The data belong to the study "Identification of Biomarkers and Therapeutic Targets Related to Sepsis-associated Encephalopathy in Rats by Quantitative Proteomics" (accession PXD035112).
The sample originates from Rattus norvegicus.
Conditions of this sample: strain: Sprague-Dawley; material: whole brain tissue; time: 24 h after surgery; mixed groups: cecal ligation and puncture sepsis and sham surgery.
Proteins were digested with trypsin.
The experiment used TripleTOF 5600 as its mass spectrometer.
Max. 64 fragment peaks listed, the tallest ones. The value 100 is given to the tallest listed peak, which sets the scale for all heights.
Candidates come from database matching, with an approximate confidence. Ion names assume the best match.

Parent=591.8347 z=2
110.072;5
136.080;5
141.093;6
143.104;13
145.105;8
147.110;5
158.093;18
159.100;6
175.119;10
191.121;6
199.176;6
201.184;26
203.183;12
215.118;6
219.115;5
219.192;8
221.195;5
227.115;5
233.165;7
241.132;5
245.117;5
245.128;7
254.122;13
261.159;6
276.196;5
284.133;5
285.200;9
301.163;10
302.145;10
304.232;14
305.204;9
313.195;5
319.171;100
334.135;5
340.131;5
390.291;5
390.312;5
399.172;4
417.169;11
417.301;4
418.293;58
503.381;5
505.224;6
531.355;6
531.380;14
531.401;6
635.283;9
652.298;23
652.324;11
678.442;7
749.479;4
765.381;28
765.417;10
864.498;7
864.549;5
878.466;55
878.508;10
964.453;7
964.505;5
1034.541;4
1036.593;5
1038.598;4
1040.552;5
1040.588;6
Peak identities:
175.119	y1 +R
319.171	y3 +GS
652.298	y6 +FAD
765.381	y7 +I
418.293	b1 +[+304.2054]-L
531.380	b2 +I
678.442	b3 +F
749.479	b4 +A
864.498	b5 +D
158.093	y1-NH3
302.145	y3-NH3
417.169	y4-NH3
503.381	a2
261.159	int(IF)
334.135	int(FAD)
Match: [+304.2054]-LIFADGSR
Est. probability: 99%
Modifications: an iTRAQ 8-plex tag on the N-terminus
Formula: C46[13C]7H87N14[15N]O15
Intensity explained: 44%
Bond coverage: 6 of 7
Precursor neutral mass: 1181.655 Da
Order not fixed by the main ion series: G6-S7